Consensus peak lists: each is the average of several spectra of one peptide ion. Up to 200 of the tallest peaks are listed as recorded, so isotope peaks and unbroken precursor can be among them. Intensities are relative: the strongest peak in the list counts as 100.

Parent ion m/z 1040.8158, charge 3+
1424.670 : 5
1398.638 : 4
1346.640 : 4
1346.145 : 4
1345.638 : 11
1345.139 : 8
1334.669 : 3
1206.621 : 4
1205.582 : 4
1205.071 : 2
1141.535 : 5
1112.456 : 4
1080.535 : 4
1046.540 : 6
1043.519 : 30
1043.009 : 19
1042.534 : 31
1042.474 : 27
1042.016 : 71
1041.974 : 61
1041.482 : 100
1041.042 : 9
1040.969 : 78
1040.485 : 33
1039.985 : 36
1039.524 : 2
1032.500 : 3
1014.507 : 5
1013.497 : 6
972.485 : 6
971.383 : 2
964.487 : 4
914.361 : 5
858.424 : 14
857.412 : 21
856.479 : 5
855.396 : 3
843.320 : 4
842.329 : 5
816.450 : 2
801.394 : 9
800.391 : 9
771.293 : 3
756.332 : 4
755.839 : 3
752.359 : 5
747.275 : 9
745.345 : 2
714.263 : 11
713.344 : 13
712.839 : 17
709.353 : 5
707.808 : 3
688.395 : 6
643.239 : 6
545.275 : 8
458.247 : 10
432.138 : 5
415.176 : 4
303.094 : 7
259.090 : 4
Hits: {"(ac)-MEEPNAGAAGAAAVEVADPAGDAGVGPSASPWR": "90%"}
Intensity explained: 25% | Bonds covered: 14 of 32 | Order taken from the database: M1-E2, P4-N5, A9-A12, A13-E15, V16-D18, P19-A23, G24-V25, P27-A29, P31-R33
Peaks accounted for: 259.090 -> internal EE, 303.094 -> b2, 415.176 -> internal EVAD, 432.138 -> b3, 458.247 -> y3, 545.275 -> y4, 643.239 -> b5, 712.839 -> y15^2, 713.344 -> y15^2 isotope, 714.263 -> b6, 771.293 -> b7, 800.391 -> y7, 801.394 -> y7 isotope, 842.329 -> b8, 843.320 -> b8 isotope, 855.396 -> y18^2, 857.412 -> y8, 858.424 -> y8 isotope, 1013.497 -> y10, 1014.507 -> y10 isotope, 1112.456 -> b12, 1345.139 -> y30^2, 1345.638 -> y30^2 isotope, 1346.145 -> y30^2 2nd isotope, 1346.640 -> y30^2 3rd isotope, 1424.670 -> y15

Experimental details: The sample originates from Zea mays. The method of fragmentation was CID.